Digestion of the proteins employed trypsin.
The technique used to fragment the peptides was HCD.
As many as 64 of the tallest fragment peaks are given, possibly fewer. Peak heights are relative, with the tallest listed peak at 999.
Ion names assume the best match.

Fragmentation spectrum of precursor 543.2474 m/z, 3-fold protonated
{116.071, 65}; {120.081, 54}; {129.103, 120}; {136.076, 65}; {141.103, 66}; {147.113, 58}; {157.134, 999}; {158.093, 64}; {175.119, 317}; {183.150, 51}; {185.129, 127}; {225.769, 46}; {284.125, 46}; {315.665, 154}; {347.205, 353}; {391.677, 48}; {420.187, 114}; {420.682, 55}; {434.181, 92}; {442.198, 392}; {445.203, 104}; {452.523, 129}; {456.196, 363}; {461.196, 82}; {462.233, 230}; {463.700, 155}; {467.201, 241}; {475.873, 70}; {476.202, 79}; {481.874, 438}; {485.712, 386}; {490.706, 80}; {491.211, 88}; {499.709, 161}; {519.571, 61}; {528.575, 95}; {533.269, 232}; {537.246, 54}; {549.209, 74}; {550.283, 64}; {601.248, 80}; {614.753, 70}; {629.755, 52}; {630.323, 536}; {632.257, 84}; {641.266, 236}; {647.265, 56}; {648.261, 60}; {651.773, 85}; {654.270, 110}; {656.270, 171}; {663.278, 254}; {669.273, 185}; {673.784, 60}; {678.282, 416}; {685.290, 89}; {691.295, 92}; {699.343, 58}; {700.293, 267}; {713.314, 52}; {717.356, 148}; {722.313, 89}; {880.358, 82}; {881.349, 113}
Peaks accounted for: 136.076: imm. Y, 157.134: a2+, 158.093: y1-NH3+, 175.119: y1+, 185.129: b2+, 284.125: internal PAD, 315.665: y6++, 347.205: y3+, 445.203: y4-NH3+, 462.233: y4+, 481.874: y13+++, 519.571: y14+++, 533.269: y5+, 537.246: p-H2O+++, 630.323: y6+, 673.784: y12++, 699.343: y7-H2O+, 717.356: y7+, 722.313: y13++
Possible identities:
1) ALPTYTPESPADATR and a calcium ion in place of two protons (+37.947 Da), position not fixed by the fragments (90%)
Precursor neutral mass: 1626.720 Da